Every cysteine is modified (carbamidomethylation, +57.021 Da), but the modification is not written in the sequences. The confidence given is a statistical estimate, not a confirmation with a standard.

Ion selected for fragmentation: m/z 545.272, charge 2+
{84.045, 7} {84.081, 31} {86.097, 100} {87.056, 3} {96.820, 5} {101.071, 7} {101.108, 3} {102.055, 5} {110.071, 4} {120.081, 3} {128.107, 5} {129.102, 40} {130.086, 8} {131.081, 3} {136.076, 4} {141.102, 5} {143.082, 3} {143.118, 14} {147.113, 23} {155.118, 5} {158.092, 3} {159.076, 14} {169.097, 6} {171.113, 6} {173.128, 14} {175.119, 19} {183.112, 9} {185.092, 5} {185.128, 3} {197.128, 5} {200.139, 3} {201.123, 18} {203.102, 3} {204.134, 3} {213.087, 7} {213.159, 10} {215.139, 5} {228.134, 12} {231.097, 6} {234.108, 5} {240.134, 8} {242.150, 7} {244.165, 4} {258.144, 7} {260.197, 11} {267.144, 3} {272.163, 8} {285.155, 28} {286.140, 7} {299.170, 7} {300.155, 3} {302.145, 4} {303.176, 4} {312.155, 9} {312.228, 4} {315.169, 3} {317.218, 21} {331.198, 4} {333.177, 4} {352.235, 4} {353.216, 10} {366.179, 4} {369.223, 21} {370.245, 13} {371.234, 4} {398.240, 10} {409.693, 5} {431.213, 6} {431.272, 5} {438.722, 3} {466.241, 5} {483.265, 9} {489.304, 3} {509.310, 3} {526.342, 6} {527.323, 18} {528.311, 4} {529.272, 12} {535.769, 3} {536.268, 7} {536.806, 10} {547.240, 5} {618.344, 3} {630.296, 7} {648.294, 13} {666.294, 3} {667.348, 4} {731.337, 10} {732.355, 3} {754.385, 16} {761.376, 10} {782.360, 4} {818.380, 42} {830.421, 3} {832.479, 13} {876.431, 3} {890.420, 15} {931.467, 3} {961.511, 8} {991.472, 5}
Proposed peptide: TGISTM(ox)NPPR
Confidence: very strong, 99%
Modified residues: oxidation on M6
Chemical formula: C44H76N14O16S
Explained intensity: 33%
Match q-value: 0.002
Cleavage: one end was not made by the enzyme
Order not fixed by the main ion series: T1-G2
Peak annotations:
- y1, 175.119
- y3, 369.223
- y4, 483.265
- y5, 630.296
- y6, 731.337
- y6 2+, 366.179
- y7 2+, 409.693
- y8, 931.467
- y8 2+, 466.241
- b2, 159.076
- b3, 272.163
- b8, 818.380
- y1-NH3, 158.092
- y6-CH4SO, 667.348
- y7-CH4SO, 754.385
- a2, 131.081
- a3, 244.165
- precursor-H2O 2+, 536.268
- int. GIS-H2O, 240.134
- int. GIS, 258.144
- imm. L/I, 86.097
- imm. N, 87.056

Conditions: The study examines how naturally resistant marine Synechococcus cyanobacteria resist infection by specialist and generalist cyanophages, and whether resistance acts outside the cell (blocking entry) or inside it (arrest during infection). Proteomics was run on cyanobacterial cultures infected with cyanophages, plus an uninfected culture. The sample: organism: Synechococcus; treatment: cyanophage infection. Digestion was done with trypsin. The spectra come from Q Exactive, and fragmentation was by HCD.